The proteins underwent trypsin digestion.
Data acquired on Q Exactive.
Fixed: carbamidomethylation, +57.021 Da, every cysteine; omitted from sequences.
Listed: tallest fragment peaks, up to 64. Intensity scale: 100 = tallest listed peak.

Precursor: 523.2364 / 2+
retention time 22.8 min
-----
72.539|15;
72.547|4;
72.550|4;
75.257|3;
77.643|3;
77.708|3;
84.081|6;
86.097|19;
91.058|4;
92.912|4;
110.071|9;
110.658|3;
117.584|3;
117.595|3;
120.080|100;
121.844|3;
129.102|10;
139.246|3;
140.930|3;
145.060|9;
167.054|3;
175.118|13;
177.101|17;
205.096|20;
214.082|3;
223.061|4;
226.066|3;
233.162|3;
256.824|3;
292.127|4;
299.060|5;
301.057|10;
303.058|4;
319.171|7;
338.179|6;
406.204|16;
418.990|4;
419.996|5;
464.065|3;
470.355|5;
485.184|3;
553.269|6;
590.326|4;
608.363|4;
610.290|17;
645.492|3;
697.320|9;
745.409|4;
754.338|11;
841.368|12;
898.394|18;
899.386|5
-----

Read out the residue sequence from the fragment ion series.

Taking the precursor at m/z 523.2364 with its charge of 2+, we get a neutral mass of 1044.458 Da.

We read the y series from the C-terminus, starting from water plus a proton (19.018):
y1 175.118: +156.100 = R
y3 319.171: +144.053 = a gap, perhaps G + S
y4 406.204: +87.033 = S
y5 553.269: +147.065 = F
y6 610.290: +57.021 = G
y7 697.320: +87.030 = S
y8 754.338: +57.018 = G
y9 841.368: +87.030 = S
y10 898.394: +57.026 = G
Gap from the last y ion to MH+: 147.07 = F

Starting from a proton (1.007), the b series reads from the N-terminus:
b2 205.096: +204.089 = a gap, perhaps F + G
b3 292.127: +87.031 = S

That gives FGSGSGFS[gap 144.053]R; these steps do not settle the rest.

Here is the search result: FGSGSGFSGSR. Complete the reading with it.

The gap of 144.053 is GS, calculated 144.053.
Total: 1044.462 Da calculated, 1044.458 Da from the precursor.

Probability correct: 99%
Labelled peaks: 120.080 -> imm F; 145.060 -> int. GS; 175.118 -> y1; 177.101 -> a2; 205.096 -> b2; 292.127 -> b3; 319.171 -> y3; 406.204 -> y4; 553.269 -> y5; 610.290 -> y6; 697.320 -> y7; 754.338 -> y8; 841.368 -> y9; 898.394 -> y10